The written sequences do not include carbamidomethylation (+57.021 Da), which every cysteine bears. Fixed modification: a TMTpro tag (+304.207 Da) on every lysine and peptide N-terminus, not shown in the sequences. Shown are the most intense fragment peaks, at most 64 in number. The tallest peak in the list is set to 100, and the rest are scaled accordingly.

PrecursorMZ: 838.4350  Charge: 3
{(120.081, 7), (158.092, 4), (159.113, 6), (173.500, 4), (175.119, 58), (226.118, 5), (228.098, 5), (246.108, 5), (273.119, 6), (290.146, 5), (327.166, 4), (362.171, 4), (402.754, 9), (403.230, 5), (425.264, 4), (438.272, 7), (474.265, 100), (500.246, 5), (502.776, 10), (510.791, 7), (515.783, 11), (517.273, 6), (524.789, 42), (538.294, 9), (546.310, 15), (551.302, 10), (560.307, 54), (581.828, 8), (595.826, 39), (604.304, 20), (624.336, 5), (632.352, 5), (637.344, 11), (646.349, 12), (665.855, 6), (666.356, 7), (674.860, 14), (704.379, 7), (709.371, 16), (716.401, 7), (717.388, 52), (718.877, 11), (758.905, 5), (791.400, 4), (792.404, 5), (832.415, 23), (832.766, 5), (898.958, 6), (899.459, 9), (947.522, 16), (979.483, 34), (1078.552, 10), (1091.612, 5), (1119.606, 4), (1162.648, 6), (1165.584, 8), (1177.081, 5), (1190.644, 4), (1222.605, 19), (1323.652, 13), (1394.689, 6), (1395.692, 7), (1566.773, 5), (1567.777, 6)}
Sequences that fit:
1. RGTGGVDTAATGSVFDISNLDR, 0.99
Modified residues: only the fixed ones; Monoisotopic mass: 2512.2842 Da; Explained intensity: 84%; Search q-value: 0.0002; From protein: Creatine kinase U-type, mitochondrial (Ckmt1, Q5BJT9); Protein positions: 354-375
Fragment annotation: 120.081: immonium F | 158.092: y1-NH3 | 175.119: y1 | 228.098: TGS-H2O internal | 246.108: TGS internal | 273.119: y2-NH3 | 290.146: y2 | 362.171: VFD internal | 403.230: y3 | 474.265: b7++ | 500.246: y4-NH3 | 515.783: b8-H2O++ | 517.273: y4 | 524.789: b8++ | 551.302: b9-H2O++ | 560.307: b9++ | 595.826: b10++ | 604.304: y5 | 637.344: b11-H2O++ | 646.349: b11++ | 665.855: b12-H2O++ | 666.356: b12-H2O++ M+1 | 674.860: b12++ | 709.371: b13-H2O++ | 716.401: b5-NH3 | 717.388: y6 | 758.905: b14-H2O++ | 832.415: y7 | 832.766: p-NH3+++ | 898.958: b16++ | 899.459: b16++ M+1 | 947.522: b7 | 979.483: y8 | 1078.552: y9 | 1091.612: a9 | 1119.606: b9 | 1162.648: a10 | 1165.584: y10 | 1190.644: b10 | 1222.605: y11 | 1323.652: y12 | 1394.689: y13 | 1395.692: y13 M+1 | 1566.773: y15 | 1567.777: y15 M+1

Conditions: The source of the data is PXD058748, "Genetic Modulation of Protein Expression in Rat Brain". Sample organism: Rattus norvegicus. Sample details: material: whole brain. The sample was digested using trypsin. MS/MS on Orbitrap Fusion, fragmentation by HCD.